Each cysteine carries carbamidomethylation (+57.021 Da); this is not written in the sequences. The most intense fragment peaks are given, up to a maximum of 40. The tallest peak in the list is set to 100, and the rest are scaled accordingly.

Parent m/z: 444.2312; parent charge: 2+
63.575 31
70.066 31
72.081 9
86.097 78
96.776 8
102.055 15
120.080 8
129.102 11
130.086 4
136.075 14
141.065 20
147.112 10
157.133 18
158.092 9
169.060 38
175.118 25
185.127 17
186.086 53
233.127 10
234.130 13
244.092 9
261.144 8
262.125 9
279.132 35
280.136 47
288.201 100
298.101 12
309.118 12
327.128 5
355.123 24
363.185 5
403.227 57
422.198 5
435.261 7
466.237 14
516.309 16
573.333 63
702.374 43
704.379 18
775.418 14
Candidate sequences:
1. ANEGIDLR [99%]
Elemental formula: C36H62N12O14 | Monoisotopic mass: 886.4508 Da | Share of listed intensity explained: 59% | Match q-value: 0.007
Fragment ions: 175.12 = y1 +R, 288.20 = y2 +L, 403.23 = y3 +D, 516.31 = y4 +I, 573.33 = y5 +G, 702.37 = y6 +E, 186.09 = b2 +AN, 169.06 = b2-NH3, 298.10 = b3-NH3, 355.12 = b4-NH3, 158.09 = a2, 244.09 = NE internal, 86.10 = immonium L/I, 102.06 = immonium E

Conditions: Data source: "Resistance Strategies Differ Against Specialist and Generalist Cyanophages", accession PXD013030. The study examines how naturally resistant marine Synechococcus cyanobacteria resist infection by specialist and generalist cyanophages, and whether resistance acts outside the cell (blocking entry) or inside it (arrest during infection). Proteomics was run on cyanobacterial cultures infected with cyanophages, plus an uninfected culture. Recorded for this sample: organism: Synechococcus; treatment: cyanophage infection. Protease for the digest: trypsin. Spectra were recorded on Q Exactive using HCD fragmentation.